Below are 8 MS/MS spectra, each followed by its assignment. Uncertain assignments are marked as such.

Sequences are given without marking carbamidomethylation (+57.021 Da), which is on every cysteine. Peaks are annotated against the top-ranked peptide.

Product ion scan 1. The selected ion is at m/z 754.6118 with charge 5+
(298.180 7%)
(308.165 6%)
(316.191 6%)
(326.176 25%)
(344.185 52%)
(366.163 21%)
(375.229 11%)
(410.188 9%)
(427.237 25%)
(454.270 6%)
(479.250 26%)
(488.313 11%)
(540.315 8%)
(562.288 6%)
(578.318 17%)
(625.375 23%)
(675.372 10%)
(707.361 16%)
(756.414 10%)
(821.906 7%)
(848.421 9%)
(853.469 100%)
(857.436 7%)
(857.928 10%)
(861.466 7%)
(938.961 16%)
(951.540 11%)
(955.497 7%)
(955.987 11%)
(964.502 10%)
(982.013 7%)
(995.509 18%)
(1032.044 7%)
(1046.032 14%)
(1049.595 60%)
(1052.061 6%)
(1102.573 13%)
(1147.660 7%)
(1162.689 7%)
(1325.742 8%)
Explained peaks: no ion series assigned
Best match: no confident match

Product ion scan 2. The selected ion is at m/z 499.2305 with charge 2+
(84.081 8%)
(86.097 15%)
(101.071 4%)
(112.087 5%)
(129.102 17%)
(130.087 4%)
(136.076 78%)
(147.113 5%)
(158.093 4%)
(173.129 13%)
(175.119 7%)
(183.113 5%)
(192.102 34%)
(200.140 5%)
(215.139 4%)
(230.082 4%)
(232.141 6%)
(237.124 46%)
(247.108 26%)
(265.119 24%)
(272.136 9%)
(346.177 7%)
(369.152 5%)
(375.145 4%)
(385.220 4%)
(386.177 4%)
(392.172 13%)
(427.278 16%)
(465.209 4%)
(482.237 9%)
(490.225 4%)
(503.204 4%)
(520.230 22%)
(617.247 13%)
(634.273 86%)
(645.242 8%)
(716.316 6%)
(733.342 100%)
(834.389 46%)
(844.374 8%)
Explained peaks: y_1 147.113; y_4 520.230; y_5 634.273; y_7 834.389; y_1-H2O 129.102; y_1-NH3 130.087; y_4-NH3 503.204; y_5-NH3 617.247; b_3-H2O 346.177; prec-H2O^2 490.225; immonium K-NH3 84.081; immonium L/I 86.097; immonium Y 136.076
Best match: YSLNEN(deam)EK (highly likely, 85%)

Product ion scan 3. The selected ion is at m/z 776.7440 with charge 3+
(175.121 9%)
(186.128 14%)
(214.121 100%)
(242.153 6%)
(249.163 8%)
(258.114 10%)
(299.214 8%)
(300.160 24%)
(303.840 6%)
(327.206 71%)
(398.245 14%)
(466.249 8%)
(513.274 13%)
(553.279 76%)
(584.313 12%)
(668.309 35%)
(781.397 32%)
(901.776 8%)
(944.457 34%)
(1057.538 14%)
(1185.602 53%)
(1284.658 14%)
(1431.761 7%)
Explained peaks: no ion series assigned
Best match: unidentified

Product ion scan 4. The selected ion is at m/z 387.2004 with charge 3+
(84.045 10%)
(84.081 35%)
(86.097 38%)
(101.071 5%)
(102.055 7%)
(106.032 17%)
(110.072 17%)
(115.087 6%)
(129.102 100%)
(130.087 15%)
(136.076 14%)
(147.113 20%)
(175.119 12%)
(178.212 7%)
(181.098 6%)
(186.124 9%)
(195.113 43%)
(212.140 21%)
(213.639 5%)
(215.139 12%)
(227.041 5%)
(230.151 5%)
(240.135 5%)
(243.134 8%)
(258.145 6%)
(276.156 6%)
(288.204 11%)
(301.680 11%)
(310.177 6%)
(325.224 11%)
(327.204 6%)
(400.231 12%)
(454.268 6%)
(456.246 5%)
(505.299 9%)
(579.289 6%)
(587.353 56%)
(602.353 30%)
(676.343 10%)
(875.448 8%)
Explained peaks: y_1 147.113; y_2 276.156; y_4 505.299; y_5 602.353; y_5^2 301.680; y_8 875.448; y_1-H2O 129.102; y_1-NH3 130.087; y_2-H2O 258.145; int(PTK) 327.204; int(PTKE) 456.246; immonium E-H2O 84.045; immonium K-NH3 84.081; immonium L/I 86.097; immonium E 102.055
Best match: (ac)-ELDGTPTKEK (almost certain, 99%)

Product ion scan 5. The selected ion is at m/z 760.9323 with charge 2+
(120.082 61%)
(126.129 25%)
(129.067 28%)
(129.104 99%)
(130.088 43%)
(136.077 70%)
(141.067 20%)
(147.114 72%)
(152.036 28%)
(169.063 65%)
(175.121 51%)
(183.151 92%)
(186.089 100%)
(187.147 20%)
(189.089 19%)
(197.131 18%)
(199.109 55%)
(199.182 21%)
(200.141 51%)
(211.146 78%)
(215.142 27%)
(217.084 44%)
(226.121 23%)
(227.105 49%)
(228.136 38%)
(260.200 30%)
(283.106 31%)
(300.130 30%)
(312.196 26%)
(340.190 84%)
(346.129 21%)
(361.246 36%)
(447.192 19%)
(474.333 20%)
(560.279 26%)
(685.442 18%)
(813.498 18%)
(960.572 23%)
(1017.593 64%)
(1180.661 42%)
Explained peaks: no ion series assigned
Best match: not identified

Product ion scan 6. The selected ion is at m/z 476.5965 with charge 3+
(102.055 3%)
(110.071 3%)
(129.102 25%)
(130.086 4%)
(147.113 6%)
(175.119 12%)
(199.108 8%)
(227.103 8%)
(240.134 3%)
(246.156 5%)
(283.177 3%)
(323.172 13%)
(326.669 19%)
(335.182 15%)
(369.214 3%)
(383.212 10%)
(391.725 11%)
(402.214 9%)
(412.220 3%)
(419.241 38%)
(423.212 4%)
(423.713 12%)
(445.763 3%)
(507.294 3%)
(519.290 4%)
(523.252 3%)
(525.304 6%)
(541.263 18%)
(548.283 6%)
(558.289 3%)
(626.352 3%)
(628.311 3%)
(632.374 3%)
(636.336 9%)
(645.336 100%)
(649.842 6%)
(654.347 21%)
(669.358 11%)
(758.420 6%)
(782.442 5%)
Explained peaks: no ion series assigned
Best match: no confident match

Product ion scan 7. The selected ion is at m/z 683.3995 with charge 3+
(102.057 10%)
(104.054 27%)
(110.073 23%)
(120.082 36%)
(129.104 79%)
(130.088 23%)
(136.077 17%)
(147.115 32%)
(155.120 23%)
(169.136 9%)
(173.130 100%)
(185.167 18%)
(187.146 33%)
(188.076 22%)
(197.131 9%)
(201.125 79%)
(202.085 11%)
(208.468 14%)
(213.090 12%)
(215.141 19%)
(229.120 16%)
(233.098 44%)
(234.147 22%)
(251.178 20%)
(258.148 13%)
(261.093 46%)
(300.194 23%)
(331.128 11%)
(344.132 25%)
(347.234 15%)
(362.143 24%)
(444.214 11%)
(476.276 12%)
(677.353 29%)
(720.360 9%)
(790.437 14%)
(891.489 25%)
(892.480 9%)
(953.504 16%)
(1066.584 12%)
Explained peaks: no ion series assigned
Best match: not identified

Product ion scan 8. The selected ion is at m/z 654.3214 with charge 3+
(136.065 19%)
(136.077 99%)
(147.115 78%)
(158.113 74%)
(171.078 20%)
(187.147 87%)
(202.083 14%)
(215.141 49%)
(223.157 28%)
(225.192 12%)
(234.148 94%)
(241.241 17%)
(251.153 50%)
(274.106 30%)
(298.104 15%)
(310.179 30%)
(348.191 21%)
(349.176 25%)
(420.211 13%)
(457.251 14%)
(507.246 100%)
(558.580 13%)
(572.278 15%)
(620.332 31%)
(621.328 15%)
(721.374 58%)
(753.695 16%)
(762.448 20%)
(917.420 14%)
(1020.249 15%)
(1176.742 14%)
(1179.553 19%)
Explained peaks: no ion series assigned
Best match: unassigned

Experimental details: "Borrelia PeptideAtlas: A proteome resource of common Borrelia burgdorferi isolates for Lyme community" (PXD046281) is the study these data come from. In terms of species, the sample is from Borreliella burgdorferi.